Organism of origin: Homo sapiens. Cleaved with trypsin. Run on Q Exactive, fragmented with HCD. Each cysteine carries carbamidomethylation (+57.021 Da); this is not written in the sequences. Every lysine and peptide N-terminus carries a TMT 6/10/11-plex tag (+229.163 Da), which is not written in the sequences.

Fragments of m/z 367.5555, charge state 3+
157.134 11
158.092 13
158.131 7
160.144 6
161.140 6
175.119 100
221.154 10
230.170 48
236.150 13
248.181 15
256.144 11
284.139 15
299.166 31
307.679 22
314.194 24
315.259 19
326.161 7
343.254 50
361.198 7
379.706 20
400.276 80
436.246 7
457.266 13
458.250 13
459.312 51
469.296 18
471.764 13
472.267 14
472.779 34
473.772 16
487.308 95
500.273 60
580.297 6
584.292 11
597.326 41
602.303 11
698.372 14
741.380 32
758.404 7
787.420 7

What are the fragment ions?
175.119: y1, 487.308: b3, 400.276: b2, 500.273: y3-NH3, 459.312: a3, 343.254: b1, 230.170: intact tag, 597.326: y4-NH3, 741.380: y6-NH3, 299.166: y4-NH3++, 314.194: y2-NH3, 307.679: y4++, 379.706: y6++, 315.259: a1, 469.296: b3-H2O, 284.139: int PW, 158.092: y1-NH3, 256.144: int PW-CO, 758.404: y6

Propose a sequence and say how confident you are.
LGSPWRR 90%

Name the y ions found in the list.
y1, y4 and y6.

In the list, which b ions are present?
b1, b2 and b3.

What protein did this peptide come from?
Aldehyde dehydrogenase X, mitochondrial (ALDH1B1, P30837), residues 89 to 95; number of other genes with the same peptide: 1.